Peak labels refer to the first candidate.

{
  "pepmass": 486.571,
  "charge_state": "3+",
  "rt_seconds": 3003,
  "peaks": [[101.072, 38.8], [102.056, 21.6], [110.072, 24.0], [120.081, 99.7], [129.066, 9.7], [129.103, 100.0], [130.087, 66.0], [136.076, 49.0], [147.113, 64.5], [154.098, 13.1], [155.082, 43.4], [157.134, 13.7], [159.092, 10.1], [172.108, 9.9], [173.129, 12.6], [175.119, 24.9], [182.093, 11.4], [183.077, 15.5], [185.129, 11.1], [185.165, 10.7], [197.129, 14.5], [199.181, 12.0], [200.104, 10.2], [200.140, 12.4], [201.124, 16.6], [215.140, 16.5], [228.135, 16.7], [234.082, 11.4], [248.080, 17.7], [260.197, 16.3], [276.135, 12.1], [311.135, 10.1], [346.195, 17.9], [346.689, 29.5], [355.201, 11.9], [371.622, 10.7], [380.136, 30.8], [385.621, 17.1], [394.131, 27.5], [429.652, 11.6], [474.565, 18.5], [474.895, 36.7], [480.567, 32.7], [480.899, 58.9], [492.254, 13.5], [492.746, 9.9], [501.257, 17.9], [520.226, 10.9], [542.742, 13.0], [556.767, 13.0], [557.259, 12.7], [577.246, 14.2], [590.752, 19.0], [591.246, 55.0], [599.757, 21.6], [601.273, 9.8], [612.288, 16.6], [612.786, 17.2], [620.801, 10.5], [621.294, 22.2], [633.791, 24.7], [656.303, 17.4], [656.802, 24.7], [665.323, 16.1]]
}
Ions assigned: none made
Candidate: no reliable match

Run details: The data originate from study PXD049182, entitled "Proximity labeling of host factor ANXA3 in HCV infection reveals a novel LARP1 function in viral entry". The sample: organism: Homo sapiens; hepatitis C virus; strain: Huh7.5; material: cell lysate streptavidin pull-down; extract: biotinylated proteins, streptavidin enrichment, in-gel trypsin digest. The protease used was trypsin. Instrument: Q Exactive, HCD.